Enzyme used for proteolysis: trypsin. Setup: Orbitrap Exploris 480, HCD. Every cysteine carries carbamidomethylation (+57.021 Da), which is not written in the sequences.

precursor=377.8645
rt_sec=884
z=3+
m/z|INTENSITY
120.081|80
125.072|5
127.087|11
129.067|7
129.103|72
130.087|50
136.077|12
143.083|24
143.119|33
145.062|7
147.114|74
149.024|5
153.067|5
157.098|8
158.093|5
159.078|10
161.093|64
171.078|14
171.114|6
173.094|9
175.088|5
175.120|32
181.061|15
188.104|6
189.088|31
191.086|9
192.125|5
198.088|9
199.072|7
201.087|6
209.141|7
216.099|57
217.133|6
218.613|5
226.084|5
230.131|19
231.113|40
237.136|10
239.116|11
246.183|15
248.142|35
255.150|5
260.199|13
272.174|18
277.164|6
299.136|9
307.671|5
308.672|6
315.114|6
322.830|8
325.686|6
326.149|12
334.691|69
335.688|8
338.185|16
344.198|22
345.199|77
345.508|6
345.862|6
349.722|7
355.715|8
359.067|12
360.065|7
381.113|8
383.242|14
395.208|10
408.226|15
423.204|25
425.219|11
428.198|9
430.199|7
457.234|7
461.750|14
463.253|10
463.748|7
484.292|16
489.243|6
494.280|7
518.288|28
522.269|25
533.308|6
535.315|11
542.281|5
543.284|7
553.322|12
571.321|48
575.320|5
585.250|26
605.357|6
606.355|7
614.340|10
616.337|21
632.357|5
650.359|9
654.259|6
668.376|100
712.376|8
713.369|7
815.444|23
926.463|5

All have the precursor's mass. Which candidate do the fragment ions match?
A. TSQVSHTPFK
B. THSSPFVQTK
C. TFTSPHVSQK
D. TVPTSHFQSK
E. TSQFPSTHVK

Answer: E

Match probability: 99%
Ion assignments: 668.38 y6, 120.08 immonium F, 147.11 y1, 129.10 y1-H2O, 334.69 y6²⁺, 161.09 a2, 130.09 y1-NH3, 571.32 y5, 189.09 b2, 522.27 internal PSTHV, 423.20 internal PSTH, 815.44 y7, 484.29 y4, 338.19 internal THV, 246.18 y2, 408.23 y7²⁺, 383.24 y3, 171.08 b2-H2O, 326.15 internal STH, 425.22 internal STHV, 463.25 y8-H2O²⁺, 299.14 b3-H2O, 650.36 y6-H2O, 325.69 y6-H2O²⁺, 192.13 y3²⁺